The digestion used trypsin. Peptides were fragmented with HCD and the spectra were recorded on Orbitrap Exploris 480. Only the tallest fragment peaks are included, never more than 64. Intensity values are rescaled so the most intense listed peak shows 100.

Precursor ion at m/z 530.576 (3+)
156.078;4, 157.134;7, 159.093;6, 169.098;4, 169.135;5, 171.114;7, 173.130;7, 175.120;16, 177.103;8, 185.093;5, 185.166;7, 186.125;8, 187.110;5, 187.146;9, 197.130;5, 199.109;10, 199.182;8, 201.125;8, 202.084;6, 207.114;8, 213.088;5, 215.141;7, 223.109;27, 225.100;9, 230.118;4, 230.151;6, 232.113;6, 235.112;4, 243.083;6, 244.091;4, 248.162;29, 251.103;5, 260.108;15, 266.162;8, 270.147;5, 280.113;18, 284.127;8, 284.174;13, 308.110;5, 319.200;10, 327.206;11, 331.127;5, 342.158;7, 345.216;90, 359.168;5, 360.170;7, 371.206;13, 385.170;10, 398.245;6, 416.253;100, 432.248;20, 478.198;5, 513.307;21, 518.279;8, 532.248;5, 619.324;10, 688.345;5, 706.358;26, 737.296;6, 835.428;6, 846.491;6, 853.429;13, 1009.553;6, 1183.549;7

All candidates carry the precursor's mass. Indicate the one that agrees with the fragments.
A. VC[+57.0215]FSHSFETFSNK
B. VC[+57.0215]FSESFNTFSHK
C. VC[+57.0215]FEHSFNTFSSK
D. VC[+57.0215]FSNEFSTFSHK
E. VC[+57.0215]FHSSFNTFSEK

It is D, VC[+57.0215]FSNEFSTFSHK.

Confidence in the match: 0.99
Annotation:
| m/z | ion |
|---|---|
| 177.103 | y3-H2O 2+ |
| 232.113 | a2 |
| 260.108 | b2 |
| 266.162 | y2-H2O |
| 284.174 | y2 |
| 371.206 | y3 |
| 518.279 | y4 |
| 619.324 | y5 |
| 688.345 | y6-H2O |
| 706.358 | y6 |
| 737.296 | b6 |
| 853.429 | y7 |
| 1183.549 | y10 |